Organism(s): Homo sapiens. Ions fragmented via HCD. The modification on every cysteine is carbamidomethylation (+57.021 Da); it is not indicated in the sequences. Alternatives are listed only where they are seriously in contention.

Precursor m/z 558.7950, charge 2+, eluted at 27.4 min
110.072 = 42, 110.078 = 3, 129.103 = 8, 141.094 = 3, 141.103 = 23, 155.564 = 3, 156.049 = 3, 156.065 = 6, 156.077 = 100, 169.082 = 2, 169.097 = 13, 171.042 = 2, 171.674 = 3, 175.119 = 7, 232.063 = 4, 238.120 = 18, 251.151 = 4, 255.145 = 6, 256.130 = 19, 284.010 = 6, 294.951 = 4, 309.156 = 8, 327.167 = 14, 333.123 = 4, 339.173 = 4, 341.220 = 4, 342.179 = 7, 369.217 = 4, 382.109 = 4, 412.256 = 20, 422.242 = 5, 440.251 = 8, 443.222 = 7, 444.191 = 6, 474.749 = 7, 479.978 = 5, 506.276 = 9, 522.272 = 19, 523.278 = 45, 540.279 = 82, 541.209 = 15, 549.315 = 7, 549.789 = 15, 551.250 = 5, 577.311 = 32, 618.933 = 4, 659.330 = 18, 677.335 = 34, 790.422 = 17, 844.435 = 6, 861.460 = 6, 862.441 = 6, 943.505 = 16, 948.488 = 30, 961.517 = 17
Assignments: 156.077 -> y1; 255.145 -> y2; 342.179 -> y3; 443.222 -> y4; 540.279 -> y5; 677.335 -> y6; 339.173 -> y6^2+; 790.422 -> y7; 861.460 -> y8; 948.488 -> y9; 474.749 -> y9^2+; 523.278 -> y10^2+; 169.097 -> b2; 256.130 -> b3; 327.167 -> b4; 440.251 -> b5; 577.311 -> b6; 862.441 -> b9; 961.517 -> b10; 522.272 -> y5-18; 659.330 -> y6-18; 238.120 -> b3-18; 309.156 -> b4-18; 422.242 -> b5-18; 844.435 -> b9-18; 943.505 -> b10-18; 141.103 -> a2; 412.256 -> a5; 549.315 -> a6; 549.789 -> parent-18^2+; 251.151 -> int. LH; 369.217 -> int. PSAL; 506.276 -> int. PSALH; 110.072 -> Imm-H
Peptide: APSALHPTSVH, near certain
PTMs: none | Molecular formula: C49H77N15O15 | Calculated mass: 1115.5724 Da | Explained intensity: 87% | Bond coverage: 10 of 10 | Protein match: Phospholipase B1, membrane-associated (PLB1, Q6P1J6) | Position in protein: 721-731 | Organism: Homo sapiens